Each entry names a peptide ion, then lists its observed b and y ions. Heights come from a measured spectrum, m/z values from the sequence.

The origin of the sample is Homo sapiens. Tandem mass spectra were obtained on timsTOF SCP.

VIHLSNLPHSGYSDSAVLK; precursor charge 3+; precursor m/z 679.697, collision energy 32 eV
350.219 932 [b3]
359.265 318 [y3]
389.235 553 [b7++]
463.303 297 [b4]
506.290 620 [b9++]
517.334 553 [y5]
549.806 543 [b10++]
550.335 666 [b5]
578.317 579 [b11++]
582.288 999 [y11++]
630.815 446 [y12++]
632.361 507 [y6]
664.378 302 [b6]
719.393 522 [y7]
744.378 323 [y14++]
760.878 466 [b14++]
777.462 246 [b7]
787.894 630 [y15++]
804.394 727 [b15++]
839.913 430 [b16++]
844.436 692 [y16++]
874.515 241 [b8]
889.447 374 [b17++]
912.966 522 [y17++]
939.478 599 [y9]
1026.510 225 [y10]
1163.569 251 [y11]

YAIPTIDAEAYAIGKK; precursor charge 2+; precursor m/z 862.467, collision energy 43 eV
348.192 598 [b3]
445.245 731 [b4]
445.313 731 [y4]
516.350 731 [y5]
546.292 847 [b5]
659.376 518 [b6]
679.414 999 [y6]
750.451 571 [y7]
774.403 820 [b7]
879.493 919 [y8]
950.531 384 [y9]
1065.557 830 [y10]
1178.642 490 [y11]
1376.742 705 [y13]

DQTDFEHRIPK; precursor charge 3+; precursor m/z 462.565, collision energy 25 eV
244.093 462 [b2]
244.166 492 [y2]
325.708 561 [y5++]
345.140 581 [b3]
357.250 487 [y3]
390.230 45 [y6++]
463.764 507 [y7++]
513.351 502 [y4]
515.223 552 [b8++]
521.277 492 [y8++]
571.765 606 [b9++]
571.801 999 [y9++]
650.410 45 [y5]
779.452 199 [y6]
926.521 527 [y7]
1041.548 174 [y8]

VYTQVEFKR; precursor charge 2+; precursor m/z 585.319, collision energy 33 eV
263.139 715 [b2]
303.214 343 [y2]
364.187 88 [b3]
450.282 999 [y3]
492.245 455 [b4]
579.325 911 [y4]
591.314 260 [b5]
678.393 700 [y5]
720.356 407 [b6]
806.452 950 [y6]
907.500 749 [y7]
1070.563 323 [y8]

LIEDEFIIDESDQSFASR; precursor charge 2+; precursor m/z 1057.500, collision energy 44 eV
471.245 910 [b4]
600.288 544 [b5]
810.374 666 [y7]
860.440 833 [b7]
897.406 999 [y8]
973.524 477 [b8]
1141.476 655 [y10]